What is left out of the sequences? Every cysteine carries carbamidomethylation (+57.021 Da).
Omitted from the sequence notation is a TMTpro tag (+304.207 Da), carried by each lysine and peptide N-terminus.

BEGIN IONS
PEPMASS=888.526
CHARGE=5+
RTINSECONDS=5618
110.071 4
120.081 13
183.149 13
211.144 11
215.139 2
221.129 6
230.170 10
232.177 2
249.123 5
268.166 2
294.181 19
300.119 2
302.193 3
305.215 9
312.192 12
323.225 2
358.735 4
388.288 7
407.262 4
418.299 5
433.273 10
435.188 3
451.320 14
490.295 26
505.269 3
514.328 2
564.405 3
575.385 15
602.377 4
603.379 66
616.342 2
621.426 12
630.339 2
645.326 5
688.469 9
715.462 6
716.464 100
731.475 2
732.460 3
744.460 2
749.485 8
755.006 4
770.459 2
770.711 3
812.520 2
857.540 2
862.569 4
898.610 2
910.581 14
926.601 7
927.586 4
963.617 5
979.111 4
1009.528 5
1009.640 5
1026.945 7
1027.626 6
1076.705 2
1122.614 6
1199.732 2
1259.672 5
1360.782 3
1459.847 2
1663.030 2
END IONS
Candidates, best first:
- QGLLPLTFADPSDYNKIHPVDKLTIQGLK, near certain, 99%
Monoisotopic mass: 4437.5782 Da; Matched intensity: 83%; Backbone bonds with an ion: 17 of 28; Protein: Aconitate hydratase, mitochondrial (Aco2, Q99KI0); Position in protein: 702-730; Organism: Mus musculus; Order not shown by the fragments: P5-L6, T7-D10, P11-I17, P19-V20
Matched peaks: imm. H 110.071, imm. F 120.081, internal-LP-CO 183.149, internal-LP 211.144, internal-LT 215.139, internal-TF-CO 221.129, internal-TF 249.123, internal-PLT-H2O 294.181, internal-DPS 300.119, intact tag 305.215, internal-PLT 312.192, b1 433.273, internal-TFAD 435.188, y1 451.320, b2 490.295, y2 564.405, a3 575.385, b3 603.379, y3 621.426, internal-PLTFAD 645.326, a4 688.469, b4 716.464, y4-H2O 731.475, y4-NH3 732.460, internal-PVDK 744.460, y4 749.485, y8^2 755.006, y9^2 812.520, internal-PVDKL 857.540, y5 862.569, a6 898.610, y11^2 910.581, b6 926.601, y6 963.617, y12^2 979.111, internal-PSDYNK 1009.528, b7-H2O 1009.640, y19^3 1026.945, y7 1076.705, b10 1360.782

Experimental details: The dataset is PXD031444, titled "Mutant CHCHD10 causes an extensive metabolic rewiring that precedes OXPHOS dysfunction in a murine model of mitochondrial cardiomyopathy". Material from Mus musculus was analysed. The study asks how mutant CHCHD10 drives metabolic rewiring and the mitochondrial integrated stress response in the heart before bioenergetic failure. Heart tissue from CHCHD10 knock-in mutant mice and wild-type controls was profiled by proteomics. Sample details: material: heart. The proteins underwent trypsin digestion. Fragmentation by HCD; spectra measured on Orbitrap Fusion Lumos.